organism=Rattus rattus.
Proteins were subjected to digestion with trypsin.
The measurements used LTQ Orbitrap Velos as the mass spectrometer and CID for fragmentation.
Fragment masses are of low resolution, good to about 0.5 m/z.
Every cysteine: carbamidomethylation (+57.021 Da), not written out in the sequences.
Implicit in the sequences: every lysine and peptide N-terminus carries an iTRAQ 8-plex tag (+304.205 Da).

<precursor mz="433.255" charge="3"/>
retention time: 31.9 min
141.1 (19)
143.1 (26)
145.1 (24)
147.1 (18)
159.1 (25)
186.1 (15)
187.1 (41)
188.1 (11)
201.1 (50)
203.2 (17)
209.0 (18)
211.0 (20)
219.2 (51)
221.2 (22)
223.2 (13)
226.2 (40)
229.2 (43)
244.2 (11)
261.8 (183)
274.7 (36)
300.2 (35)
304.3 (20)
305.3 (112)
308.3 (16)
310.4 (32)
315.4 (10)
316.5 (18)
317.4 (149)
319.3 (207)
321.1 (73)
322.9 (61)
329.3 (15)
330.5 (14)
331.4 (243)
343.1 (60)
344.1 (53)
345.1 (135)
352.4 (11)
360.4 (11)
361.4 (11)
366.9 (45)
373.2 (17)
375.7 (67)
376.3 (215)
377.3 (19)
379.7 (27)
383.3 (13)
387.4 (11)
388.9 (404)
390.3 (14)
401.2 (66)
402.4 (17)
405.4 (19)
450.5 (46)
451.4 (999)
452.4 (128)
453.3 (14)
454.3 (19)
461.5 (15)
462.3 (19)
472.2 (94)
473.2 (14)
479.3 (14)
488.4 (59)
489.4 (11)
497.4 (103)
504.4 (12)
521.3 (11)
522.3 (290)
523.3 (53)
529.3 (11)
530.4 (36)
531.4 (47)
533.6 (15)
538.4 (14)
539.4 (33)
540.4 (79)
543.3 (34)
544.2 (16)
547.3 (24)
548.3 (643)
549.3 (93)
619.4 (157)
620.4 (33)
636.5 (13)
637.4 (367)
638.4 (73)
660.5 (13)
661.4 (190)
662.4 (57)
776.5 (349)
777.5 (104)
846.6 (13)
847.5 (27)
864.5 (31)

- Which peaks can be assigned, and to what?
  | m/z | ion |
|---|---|
| 451.4 | y1 |
| 548.3 | b3 |
| 388.9 | b5^2 |
| 637.4 | y3 |
| 776.5 | b5 |
| 522.3 | y2 |
| 331.4 | b4^2 |
| 376.3 | b1 |
| 319.3 | y3^2 |
| 661.4 | b4 |
| 261.8 | y2^2 |
| 619.4 | y3-18 |
| 452.4 | y1 isotope |
| 777.5 | b5 isotope |
| 549.3 | b3 isotope |
| 638.4 | y3 isotope |
| 375.7 | y4^2 |
| 662.4 | b4 isotope |
| 523.3 | y2 isotope |
| 226.2 | y1^2 |
| 530.4 | b3-18 |
| 847.5 | b6 |
| 377.3 | b1 isotope |

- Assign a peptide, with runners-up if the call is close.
  AGDIDAK
Chance of being right: 95%

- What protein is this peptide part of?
  Neurochondrin (Ncdn, O35095, Rattus norvegicus), residues 65 to 71.